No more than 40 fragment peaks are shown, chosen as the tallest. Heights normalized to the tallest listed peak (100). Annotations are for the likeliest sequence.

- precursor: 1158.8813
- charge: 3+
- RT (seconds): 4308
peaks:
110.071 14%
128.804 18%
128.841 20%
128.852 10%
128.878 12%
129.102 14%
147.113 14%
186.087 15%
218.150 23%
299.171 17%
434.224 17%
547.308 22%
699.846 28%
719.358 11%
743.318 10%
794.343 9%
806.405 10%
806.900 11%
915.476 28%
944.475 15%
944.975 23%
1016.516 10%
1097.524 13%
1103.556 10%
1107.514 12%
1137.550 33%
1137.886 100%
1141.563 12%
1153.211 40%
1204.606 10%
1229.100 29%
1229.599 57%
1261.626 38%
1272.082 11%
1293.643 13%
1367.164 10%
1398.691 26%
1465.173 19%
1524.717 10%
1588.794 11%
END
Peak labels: 110.071 -> immonium H, 129.102 -> y1-H2O, 147.113 -> y1, 186.087 -> b2, 218.150 -> y2, 299.171 -> b3, 434.224 -> y4, 547.308 -> y5, 699.846 -> y14++, 719.358 -> y7, 743.318 -> b7, 794.343 -> b14++, 806.405 -> y16++, 806.900 -> y16++ isotope, 915.476 -> y9, 944.475 -> y18++, 944.975 -> y18++ isotope, 1016.516 -> y10, 1103.556 -> y11, 1137.550 -> prec-CH4SO+++, 1137.886 -> prec-CH4SO+++ isotope, 1153.211 -> prec-NH3+++, 1204.606 -> y12, 1229.100 -> y23++, 1229.599 -> y23++ isotope, 1261.626 -> y13, 1398.691 -> y14
Ranking:
* NALEDAEM(+15.99)KPEEVDYINVHGTSTPVGDISEAK	almost certain, 99%
Modified residues: oxidation on M8
Monoisotopic mass: 3473.6144 Da
Error: +2.2 ppm
Share of listed intensity explained: 79%
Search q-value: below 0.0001
Precursor neutral mass: 3473.622 Da
Stretches of unproven order: N1-A2, E4-E7, M8-K9, P10-D14, Y15-I16, N17-V18, P24-V25, G26-D27, S29-E30

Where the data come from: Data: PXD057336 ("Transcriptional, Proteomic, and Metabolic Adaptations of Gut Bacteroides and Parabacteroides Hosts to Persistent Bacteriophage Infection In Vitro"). Protease: trypsin. Instrument = Orbitrap Exploris 480; fragmentation = HCD.